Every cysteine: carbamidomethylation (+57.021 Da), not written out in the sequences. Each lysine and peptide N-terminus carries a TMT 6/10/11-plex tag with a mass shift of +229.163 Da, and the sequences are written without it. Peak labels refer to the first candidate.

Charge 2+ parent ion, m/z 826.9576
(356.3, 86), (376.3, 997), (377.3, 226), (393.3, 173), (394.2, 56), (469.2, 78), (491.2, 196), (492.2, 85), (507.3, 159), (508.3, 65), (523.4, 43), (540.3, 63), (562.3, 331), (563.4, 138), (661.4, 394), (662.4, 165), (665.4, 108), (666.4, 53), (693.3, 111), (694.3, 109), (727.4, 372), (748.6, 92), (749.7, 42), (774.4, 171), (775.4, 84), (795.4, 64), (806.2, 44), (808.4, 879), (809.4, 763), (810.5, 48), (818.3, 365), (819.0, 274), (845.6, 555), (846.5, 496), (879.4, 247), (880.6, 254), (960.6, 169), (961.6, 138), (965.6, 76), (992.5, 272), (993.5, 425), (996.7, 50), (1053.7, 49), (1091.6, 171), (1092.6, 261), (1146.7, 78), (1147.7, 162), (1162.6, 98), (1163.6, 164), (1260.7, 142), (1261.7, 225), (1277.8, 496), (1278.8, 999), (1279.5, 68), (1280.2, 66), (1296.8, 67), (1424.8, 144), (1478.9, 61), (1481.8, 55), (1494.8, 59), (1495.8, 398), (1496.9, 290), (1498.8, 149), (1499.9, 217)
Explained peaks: y1 at 376.3; b4 at 808.4; y6 at 845.6; b9 at 1277.8; y4 at 661.4; precursor-H2O^2 at 818.3; y3 at 562.3; b6 at 992.5; b5 at 879.4; y1 M+1 at 377.3; y2 at 491.2; b1 at 393.3; b7 at 1091.6; y5 at 774.4; y7 at 960.6; y4 M+1 at 662.4; b2 at 507.3; y9 at 1260.7; y3 M+1 at 563.4; b3 at 693.3; a3 at 665.4; b8 at 1162.6; y2 M+1 at 492.2; y5 M+1 at 775.4; y8 at 1146.7; b2 M+1 at 508.3; b1 M+1 at 394.2
Candidate: YNWDAIVADK (very high, 99%)
Error: +1.9 ppm; Share of listed intensity explained: 50%; Cleavages seen: 9 of 9; Species: Paratrimastix pyriformis; Measured neutral mass: 1651.901 Da

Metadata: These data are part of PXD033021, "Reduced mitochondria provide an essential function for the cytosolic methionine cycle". The sample derives from Paratrimastix pyriformis. Recorded for this sample: material: cells; tmt channels: differential centrifugation subcellular fractions (LOPIT). Protein digestion was performed with trypsin. Peptides were fragmented with CID and the spectra were recorded on Orbitrap Fusion. Fragment m/z values are accurate only to about 0.5.